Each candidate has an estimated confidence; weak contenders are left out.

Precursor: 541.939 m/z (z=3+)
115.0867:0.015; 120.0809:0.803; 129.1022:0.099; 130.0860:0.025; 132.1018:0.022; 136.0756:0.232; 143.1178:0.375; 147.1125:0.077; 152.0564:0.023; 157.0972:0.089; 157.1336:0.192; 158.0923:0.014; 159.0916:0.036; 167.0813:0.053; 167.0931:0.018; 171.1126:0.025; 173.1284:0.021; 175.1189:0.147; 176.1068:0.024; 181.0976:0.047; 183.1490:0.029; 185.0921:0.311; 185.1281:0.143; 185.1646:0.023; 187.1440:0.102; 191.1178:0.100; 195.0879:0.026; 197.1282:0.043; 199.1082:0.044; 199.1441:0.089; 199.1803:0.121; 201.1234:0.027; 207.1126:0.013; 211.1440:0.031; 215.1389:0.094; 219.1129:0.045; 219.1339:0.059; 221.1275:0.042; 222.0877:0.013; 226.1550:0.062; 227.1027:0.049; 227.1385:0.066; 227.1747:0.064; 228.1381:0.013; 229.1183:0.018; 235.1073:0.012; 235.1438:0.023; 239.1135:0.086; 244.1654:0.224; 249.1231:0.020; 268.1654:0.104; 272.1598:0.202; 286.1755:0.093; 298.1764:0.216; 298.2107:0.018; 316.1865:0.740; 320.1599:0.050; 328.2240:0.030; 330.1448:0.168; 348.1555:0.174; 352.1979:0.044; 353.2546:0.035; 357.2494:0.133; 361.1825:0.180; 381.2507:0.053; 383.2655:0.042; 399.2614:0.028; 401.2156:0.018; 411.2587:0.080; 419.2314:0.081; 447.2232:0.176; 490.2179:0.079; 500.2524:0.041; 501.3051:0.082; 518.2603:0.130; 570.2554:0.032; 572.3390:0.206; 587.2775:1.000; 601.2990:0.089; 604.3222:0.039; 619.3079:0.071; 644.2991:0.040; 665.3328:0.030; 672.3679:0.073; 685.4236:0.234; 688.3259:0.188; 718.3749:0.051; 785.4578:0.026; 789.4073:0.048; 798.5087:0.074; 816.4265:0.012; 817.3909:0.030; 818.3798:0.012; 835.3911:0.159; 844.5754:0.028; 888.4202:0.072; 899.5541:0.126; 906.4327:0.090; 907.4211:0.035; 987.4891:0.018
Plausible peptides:
1) [Carbamidomethyl]-ITPSYVAFTPEGER (likely, 80%)
Fragment assignments:
587.2775,y5
120.0809,imm F
143.1178,a1
185.0921,int PS
136.0756,imm Y
244.1654,a2
272.1598,b2
688.3259,y6
361.1825,y3
447.2232,int PSYV
348.1555,int PSY
330.1448,int PSY-H2O
835.3911,y7
175.1189,y1
518.2603,int PSYVA
191.1178,int AF-CO
906.4327,y8
601.2990,b5-H2O
157.0972,int PS-CO
419.2314,int VAFT
888.4202,y8-H2O
619.3079,b5
167.0813,int PS-H2O
718.3749,b6
320.1599,int AFT
227.1027,int PE
789.4073,b7
181.0976,y3++
219.1129,int AF
199.1082,int TP
221.1275,int FT-CO
570.2554,y5-NH3
817.3909,y7-H2O
665.3328,int PSYVAF
171.1126,b1
249.1231,int FT
987.4891,y9-H2O
158.0923,y1-NH3

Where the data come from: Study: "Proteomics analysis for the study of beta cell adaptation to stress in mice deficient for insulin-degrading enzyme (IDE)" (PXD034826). Sample species: Mus musculus. Conditions of this sample: strain: NOD; material: pancreatic islets. The enzyme used for digestion was trypsin. Mass spectrometer used: timsTOF. Fragments with a clear isotope pattern were recalculated as singly charged ions.